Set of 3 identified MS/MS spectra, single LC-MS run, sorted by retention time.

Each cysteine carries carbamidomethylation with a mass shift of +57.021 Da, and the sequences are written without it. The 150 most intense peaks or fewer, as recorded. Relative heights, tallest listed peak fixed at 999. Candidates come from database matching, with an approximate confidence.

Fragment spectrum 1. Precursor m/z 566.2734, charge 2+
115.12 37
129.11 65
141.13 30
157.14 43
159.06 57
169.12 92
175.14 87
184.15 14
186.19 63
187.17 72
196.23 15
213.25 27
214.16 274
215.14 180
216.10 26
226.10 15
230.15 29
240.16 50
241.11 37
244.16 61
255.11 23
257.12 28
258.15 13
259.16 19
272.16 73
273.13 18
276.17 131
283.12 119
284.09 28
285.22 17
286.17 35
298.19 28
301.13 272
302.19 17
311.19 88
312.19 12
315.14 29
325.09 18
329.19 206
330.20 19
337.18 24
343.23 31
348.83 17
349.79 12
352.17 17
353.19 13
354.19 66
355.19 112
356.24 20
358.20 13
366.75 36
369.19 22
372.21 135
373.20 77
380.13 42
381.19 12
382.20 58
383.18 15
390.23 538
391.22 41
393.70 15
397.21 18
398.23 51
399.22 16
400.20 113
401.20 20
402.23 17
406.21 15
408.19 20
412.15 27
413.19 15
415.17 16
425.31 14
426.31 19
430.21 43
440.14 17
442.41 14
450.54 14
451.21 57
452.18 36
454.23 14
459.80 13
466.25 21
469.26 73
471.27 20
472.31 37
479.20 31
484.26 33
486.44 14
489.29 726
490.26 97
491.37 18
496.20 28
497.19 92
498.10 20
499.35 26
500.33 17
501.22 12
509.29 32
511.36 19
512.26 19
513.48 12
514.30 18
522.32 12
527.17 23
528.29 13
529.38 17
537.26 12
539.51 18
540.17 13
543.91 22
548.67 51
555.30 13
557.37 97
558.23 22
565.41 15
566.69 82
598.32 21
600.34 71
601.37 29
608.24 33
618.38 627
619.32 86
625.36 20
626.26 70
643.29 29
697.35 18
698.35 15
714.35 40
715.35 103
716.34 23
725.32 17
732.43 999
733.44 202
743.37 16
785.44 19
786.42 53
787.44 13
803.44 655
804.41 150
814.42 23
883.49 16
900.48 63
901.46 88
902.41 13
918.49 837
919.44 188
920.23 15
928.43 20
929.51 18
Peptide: GGVDANEVNTR (prob. 99%)
Calculated mass: 1130.5316 Da
Explained intensity: 70%
Assignments:
ion	m/z
y6	732.43
y8	918.49
y4	489.29
y7	803.44
y5	618.38
y3	390.23
b3	214.16
a4	301.13
b4	329.19
y6 M+1	733.44
y8 M+1	919.44
y7 M+1	804.41
y3-18 or a5	372.21
y2	276.17
b5	400.20
y6-17	715.35
p-18^2	557.37
y4 M+1	490.26
b6-17	497.19
y8-17	901.46
b4-18	311.19
y1	175.14
y5 M+1	619.32
y5-18	600.34
b7-17	626.26
a3	186.19
y8-18	900.48
b5-18	382.20
y7-17	786.42
y1-18	157.14
y3 M+1	391.22
b2	115.12
y4-17	472.31
b7	643.29
b6-18	496.20
y6-17 M+1	716.34
y4-18	471.27
b5 M+1	401.20
b6-17 M+1	498.10
b5-18 M+1	383.18
y7-17 M+1	787.44
y8-17 M+1	902.41

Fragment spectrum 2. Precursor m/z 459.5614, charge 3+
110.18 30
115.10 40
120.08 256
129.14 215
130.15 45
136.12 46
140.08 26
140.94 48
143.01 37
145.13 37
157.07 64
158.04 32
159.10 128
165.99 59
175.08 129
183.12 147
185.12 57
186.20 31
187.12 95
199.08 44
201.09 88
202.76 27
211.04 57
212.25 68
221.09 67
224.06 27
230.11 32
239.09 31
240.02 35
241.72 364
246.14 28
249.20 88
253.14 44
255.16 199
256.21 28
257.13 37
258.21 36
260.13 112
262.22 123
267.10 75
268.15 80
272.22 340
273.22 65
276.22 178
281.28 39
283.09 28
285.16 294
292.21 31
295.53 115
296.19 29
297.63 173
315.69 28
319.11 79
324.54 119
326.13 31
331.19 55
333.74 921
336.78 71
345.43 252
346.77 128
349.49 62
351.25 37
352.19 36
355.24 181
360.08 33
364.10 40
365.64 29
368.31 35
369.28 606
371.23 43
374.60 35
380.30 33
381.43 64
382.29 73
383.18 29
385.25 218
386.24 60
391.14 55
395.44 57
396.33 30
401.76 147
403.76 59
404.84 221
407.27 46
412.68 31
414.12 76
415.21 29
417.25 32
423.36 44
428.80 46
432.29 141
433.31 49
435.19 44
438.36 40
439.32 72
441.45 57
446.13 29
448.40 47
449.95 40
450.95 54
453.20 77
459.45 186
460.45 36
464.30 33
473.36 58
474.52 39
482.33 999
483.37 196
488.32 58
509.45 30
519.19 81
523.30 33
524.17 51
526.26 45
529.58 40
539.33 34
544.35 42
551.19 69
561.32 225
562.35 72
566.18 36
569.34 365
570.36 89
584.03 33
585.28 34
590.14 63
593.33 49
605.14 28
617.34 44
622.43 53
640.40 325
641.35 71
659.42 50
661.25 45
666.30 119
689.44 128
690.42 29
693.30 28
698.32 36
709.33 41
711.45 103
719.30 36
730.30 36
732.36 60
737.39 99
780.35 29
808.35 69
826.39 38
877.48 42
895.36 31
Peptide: FHEHDAASPLPR (prob. 99%)
Calculated mass: 1375.6633 Da
Explained intensity: 46%
Assignments:
ion	m/z
y4	482.33
b5^2	333.74
b6^2	369.28
y5	569.34
y4^2	241.72
y2	272.22
y6	640.40
b2	285.16
imm. F	120.08
b7^2 or y8-18^2	404.84
y3	385.25
y2-17	255.16
y4 M+1	483.37
b4^2	276.22
b11^3	401.76
y1	175.08
b5	666.30
y7	711.45
b6	737.39
y5 M+1	570.36
y6 M+1	641.35
b7	808.35
b8	895.36
imm. H	110.18

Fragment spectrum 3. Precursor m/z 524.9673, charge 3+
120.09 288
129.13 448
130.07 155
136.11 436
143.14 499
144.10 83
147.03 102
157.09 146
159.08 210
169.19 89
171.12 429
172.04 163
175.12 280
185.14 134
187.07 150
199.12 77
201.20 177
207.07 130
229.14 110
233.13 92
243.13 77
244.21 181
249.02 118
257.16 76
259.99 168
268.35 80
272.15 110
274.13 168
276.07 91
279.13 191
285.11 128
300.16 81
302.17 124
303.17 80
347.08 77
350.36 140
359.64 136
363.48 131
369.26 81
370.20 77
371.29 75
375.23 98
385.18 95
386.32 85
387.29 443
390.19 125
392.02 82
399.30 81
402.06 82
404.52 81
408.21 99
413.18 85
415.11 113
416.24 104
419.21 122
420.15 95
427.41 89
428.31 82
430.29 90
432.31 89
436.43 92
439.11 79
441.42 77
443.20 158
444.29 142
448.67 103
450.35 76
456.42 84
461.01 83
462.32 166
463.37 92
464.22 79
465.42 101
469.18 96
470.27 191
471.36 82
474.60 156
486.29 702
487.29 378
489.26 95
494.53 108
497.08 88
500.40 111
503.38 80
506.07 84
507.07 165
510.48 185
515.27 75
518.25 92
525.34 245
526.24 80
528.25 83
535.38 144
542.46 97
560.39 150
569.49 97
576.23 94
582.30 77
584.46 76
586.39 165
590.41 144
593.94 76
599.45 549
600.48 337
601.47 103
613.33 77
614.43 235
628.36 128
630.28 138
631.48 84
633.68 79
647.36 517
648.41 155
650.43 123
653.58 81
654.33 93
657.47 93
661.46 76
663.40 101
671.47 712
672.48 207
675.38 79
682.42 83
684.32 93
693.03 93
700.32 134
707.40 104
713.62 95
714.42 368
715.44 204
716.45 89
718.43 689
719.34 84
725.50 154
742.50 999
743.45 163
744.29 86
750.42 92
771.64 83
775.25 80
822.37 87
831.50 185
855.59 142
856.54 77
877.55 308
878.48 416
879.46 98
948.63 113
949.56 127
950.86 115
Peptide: KFGGQEAIAGNILVR (prob. 99%)
Calculated mass: 1571.8784 Da
Explained intensity: 26%
Assignments:
ion	m/z
y7	742.50
y6	671.47
b7	718.43
b6	647.36
y3	387.29
imm. F	120.09
y1	175.12
y5	614.43
y6 M+1	672.48
b8	831.50
y2	274.13
y7 M+1	743.45
b6 M+1	648.41
y8	855.59
b6-17	630.28
b4	390.19
b13^2	650.43
y4	500.40
b5	518.25
b7 M+1	719.34
y3-18	369.26
y8 M+1	856.54
y2-17	257.16
b12^2	593.94

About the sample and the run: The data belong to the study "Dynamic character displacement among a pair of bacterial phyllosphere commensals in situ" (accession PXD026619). Species listed for the study: Rhizobium sp. Leaf68 and Sphingomonas sp. Leaf257. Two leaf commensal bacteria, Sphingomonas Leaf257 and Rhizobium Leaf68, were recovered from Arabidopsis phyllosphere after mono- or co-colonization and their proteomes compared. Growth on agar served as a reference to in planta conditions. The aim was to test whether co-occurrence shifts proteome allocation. Cleaved with trypsin. Which instrument and fragmentation? Orbitrap Fusion and HCD. Expect fragment mass errors of up to 0.5 m/z.